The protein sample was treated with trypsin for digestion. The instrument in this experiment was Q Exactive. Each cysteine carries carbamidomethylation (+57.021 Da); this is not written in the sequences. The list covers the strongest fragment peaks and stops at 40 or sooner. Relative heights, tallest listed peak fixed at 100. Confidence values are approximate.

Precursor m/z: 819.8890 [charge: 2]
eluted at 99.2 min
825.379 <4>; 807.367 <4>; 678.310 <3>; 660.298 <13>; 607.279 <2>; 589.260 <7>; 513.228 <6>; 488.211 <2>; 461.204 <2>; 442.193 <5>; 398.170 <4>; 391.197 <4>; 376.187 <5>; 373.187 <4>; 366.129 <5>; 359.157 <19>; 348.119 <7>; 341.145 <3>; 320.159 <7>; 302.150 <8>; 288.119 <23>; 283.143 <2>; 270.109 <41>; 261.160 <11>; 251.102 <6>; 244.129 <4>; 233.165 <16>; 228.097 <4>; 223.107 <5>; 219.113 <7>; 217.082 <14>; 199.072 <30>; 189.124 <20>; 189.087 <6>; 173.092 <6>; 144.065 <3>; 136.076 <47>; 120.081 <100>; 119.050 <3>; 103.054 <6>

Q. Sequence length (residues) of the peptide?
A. 15 amino acid residues.

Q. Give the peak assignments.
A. {"imm. F": 120.081, "imm. Y": 136.076, "int. TA": 173.092, "a2": 189.087, "y2": 189.124, "b2-H2O": 199.072, "b2": 217.082, "int. AF": 219.113, "int. SY-CO": 223.107, "int. FL-CO": 233.165, "int. TAA": 244.129, "int. SY": 251.102, "int. FL": 261.160, "b3-H2O": 270.109, "b3": 288.119, "int. AFT-H2O": 302.150, "int. AFT": 320.159, "b4-H2O": 341.145, "int. DSY-H2O": 348.119, "b4": 359.157, "int. DSY": 366.129, "int. FLD": 376.187, "int. TAAF": 391.197, "int. SYF": 398.170, "b5-H2O": 488.211, "b6-H2O": 589.260, "b6": 607.279, "b7-H2O": 660.298, "b7": 678.310, "b8-H2O": 807.367, "b8": 825.379}

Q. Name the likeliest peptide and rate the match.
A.
  DTAAFTAFLDSYFLG (prob. 0.99)